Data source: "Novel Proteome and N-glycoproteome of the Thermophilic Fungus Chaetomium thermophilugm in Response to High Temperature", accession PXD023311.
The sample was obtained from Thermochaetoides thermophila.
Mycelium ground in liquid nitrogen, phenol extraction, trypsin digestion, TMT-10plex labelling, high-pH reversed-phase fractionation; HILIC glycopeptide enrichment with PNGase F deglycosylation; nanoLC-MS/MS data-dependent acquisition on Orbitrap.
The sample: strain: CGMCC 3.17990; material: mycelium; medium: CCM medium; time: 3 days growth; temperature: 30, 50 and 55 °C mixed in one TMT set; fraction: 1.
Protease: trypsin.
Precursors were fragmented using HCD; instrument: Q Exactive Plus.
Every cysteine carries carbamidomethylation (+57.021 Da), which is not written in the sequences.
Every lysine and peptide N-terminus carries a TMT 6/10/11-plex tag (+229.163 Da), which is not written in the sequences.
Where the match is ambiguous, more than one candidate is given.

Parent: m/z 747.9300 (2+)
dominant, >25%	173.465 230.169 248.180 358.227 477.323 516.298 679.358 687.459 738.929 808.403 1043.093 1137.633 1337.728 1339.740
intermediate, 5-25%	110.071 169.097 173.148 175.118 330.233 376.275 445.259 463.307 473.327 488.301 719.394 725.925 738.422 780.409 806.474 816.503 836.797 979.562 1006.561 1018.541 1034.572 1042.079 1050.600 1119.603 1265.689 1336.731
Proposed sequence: QSAYEPITK [confident, 99%]
Modifications: only the fixed ones
Mass error: -2.7 ppm
Explained intensity: 59%
Bond coverage: 7 of 8
Protein match: Uncharacterized protein (CTHT_0027170, G0S6X1)
Neutral mass: 1493.845 Da
Stretches of unproven order: P6-I7
Matched peaks: 230.169 -> intact tag, 330.233 -> a1, 358.227 -> b1, 376.275 -> y1, 445.259 -> b2, 477.323 -> y2, 488.301 -> a3, 516.298 -> b3, 679.358 -> b4, 687.459 -> y4, 738.929 -> parent-H2O²⁺, 780.409 -> a5, 808.403 -> b5, 816.503 -> y5, 979.562 -> y6, 1018.541 -> b7, 1050.600 -> y7, 1137.633 -> y8